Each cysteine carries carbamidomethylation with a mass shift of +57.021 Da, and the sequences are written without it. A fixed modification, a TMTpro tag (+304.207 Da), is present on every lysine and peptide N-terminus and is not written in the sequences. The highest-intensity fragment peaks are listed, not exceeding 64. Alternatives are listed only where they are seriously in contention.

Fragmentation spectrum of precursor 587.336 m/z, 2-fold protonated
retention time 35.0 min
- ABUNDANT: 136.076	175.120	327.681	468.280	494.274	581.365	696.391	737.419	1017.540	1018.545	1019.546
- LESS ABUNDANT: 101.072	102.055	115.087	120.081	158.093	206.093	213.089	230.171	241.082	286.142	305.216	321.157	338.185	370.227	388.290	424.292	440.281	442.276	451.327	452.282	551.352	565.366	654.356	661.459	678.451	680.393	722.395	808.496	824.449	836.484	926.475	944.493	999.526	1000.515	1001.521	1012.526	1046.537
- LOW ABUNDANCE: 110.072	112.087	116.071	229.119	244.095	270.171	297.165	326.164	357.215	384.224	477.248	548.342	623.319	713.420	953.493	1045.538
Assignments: 175.120 = y1 +R | 338.185 = y2 +Y | 494.274 = y4 +GV | 623.319 = y5 +E | 722.395 = y6 +V | 452.282 = b1 +F | 551.352 = b2 +V | 680.393 = b3 +E | 737.419 = b4 +G | 836.484 = b5 +V | 158.093 = y1-NH3 | 321.157 = y2-NH3 | 477.248 = y4-NH3 | 424.292 = a1 | 808.496 = a5 | 286.142 = int. VEG | 102.055 = imm. E | 112.087 = imm. R-NH3 | 120.081 = imm. F | 136.076 = imm. Y | 305.216 = cleaved tag
Ranked matches:
1) FVEGVYR [0.99]
Mods: only the fixed ones | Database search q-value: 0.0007 | From protein: Transthyretin (Ttr, P07309) | Species: Mus musculus | Stretches of unproven order: none
Probable co-eluting peptide: YIDQEELNK, charge 3, m/z 587.33; its peaks: 565.366 = y2 | 581.365 = b2 | 678.451 = y3 | 696.391 = b3 | 824.449 = b4 | 953.493 = b5

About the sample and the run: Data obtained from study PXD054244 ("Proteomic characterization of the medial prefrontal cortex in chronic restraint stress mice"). Sample: Mus musculus. Sample conditions: material: medial prefrontal cortex. Digestion enzyme: trypsin. Instrument of acquisition: Orbitrap Fusion Lumos.